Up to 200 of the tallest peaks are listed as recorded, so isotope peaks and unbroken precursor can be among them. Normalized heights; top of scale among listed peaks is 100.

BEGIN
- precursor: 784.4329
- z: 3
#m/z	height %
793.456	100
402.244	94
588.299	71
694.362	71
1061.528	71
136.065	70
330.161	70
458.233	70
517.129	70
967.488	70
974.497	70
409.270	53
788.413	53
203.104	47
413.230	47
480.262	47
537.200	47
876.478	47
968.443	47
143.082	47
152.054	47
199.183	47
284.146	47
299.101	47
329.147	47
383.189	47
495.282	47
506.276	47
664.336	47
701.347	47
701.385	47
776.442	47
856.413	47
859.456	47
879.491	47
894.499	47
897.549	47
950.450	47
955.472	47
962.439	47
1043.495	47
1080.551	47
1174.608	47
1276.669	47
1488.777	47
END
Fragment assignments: y4 402.244, y6 588.299, y7 701.385, y8 788.413, y9 859.456, y10 974.497, y11 1061.528, y12 1174.608, y11-H2O 1043.495
Possible sequences: {"VALPPDAVLTVTLSDASLADAPSK": 0.90}
Modifications: none; Molecular formula: C104H175N25O36; Monoisotopic mass: 2350.2632 Da; Matched intensity: 22%; Bond coverage: 8 of 23; Taxon: Escherichia coli; Measured neutral mass: 2350.277 Da; Order not shown by the fragments: V1-T12, A19-D20, A21-K24

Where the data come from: Species of origin: Escherichia coli. Sample details: extract: phosphopeptide enrichment. Digestion enzyme: trypsin. The data come from TripleTOF 5600.